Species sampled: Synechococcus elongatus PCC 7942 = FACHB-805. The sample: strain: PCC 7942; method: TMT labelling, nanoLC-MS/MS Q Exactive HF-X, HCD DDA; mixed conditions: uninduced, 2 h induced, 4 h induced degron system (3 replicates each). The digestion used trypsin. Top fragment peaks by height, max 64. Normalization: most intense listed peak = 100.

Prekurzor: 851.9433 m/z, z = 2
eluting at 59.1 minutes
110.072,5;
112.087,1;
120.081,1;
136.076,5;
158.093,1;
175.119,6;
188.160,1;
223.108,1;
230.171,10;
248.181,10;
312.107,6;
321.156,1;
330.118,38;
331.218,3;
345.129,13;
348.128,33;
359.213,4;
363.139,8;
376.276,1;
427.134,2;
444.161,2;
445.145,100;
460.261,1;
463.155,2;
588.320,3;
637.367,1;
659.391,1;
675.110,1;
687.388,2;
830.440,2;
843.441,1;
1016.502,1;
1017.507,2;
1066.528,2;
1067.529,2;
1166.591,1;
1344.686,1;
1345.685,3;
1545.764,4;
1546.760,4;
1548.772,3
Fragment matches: 175.119 -> y1, 637.367 -> y5, 1016.502 -> y8, 1344.686 -> y11, 359.213 -> b1, 460.261 -> b2, 588.320 -> b3, 687.388 -> b4, 1066.528 -> b7, 158.093 -> y1-NH3, 321.156 -> y2-NH3, 331.218 -> a1, 659.391 -> a4, 843.441 -> precursor-NH3++, 112.087 -> immonium R-NH3, 136.076 -> immonium Y, 230.171 -> cleaved tag, 1017.507 -> y8 isotope, 1067.529 -> b7 isotope
Likeliest peptide: (tmt)-ETQVYSEVLSYR, probability 90%
Molecular formula: C73[13C]4H120N17[15N]O25
Theoretical neutral mass: 1701.8777 Da
Mass error: -3.3 ppm
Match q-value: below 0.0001
Order not fixed by the main ion series: Y5-E7, V8-Y11